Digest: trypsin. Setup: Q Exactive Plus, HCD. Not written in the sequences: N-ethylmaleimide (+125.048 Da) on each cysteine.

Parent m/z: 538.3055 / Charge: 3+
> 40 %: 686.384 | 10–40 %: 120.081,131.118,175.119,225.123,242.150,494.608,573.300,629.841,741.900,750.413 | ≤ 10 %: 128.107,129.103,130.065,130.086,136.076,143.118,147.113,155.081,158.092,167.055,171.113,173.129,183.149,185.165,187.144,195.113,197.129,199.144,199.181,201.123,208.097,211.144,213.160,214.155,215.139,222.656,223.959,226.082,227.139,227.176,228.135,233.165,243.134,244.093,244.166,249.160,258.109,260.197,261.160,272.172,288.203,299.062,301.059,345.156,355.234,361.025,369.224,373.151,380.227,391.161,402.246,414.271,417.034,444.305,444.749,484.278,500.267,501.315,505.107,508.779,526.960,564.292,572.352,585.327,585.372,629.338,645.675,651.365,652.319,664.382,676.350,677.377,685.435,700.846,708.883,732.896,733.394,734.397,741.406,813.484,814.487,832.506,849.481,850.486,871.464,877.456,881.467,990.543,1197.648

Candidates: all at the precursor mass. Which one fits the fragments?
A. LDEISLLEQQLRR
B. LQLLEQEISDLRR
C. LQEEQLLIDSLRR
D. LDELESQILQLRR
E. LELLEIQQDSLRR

Option B, LQLLEQEISDLRR. Per candidate, the matched b and y ions number 5 for A, 12 for B, 7 for C, 6 for D and 6 for E.

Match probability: 99%
Fragment assignments:
m/z 158.092: y1-NH3
m/z 173.129: internal IS-CO
m/z 175.119: y1
m/z 199.181: internal LL-CO
m/z 201.123: internal IS
m/z 214.155: a2
m/z 215.139: internal LE-CO
m/z 222.656: y3^2+
m/z 225.123: b2-NH3
m/z 227.176: internal LL
m/z 242.150: b2
m/z 243.134: internal LE
m/z 258.109: internal EQ
m/z 355.234: b3
m/z 380.227: y6^2+
m/z 444.305: y3
m/z 444.749: y7^2+
m/z 484.278: internal QLLE
m/z 500.267: y8-NH3^2+
m/z 508.779: y8^2+
m/z 564.292: y9-H2O^2+
m/z 573.300: y9^2+
m/z 629.338: y5-NH3
m/z 629.841: y10^2+
m/z 677.377: y11-H2O^2+
m/z 686.384: y11^2+
m/z 741.406: y12-H2O^2+
m/z 741.900: y12-NH3^2+
m/z 750.413: y12^2+
m/z 871.464: y7-NH3